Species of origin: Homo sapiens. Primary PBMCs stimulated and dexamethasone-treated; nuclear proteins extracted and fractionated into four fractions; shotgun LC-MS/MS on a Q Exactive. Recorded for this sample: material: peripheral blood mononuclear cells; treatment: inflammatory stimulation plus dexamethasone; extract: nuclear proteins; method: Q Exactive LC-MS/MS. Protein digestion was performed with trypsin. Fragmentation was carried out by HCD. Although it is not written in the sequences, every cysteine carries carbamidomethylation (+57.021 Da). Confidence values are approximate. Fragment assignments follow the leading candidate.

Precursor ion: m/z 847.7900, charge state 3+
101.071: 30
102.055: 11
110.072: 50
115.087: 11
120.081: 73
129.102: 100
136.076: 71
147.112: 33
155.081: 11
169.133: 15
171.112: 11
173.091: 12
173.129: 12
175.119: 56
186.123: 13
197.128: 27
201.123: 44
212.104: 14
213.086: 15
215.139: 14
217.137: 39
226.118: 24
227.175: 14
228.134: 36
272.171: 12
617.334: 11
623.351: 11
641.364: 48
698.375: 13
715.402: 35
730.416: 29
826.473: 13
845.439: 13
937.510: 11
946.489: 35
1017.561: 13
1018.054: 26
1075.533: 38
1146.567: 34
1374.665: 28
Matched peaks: 175.12 = y1, 617.33 = y6, 730.42 = y7, 845.44 = y8, 946.49 = y9, 1075.53 = y10, 1146.57 = y11, 1374.67 = y13, 641.36 = b5, 698.38 = b6, 826.47 = b7, 623.35 = b5-H2O, 102.06 = a1, 228.13 = GVA internal, 101.07 = immonium Q
Top candidate: ERELLGKVQ[Deamidated]LDLAETDLSQGVAR [80%]; else ERELLGKVQLDLAETDLSQGVAR with an M+1 precursor [15%]
A deamidated peptide is hard to tell from a heavier isotope of the unmodified one.
Taxon: Homo sapiens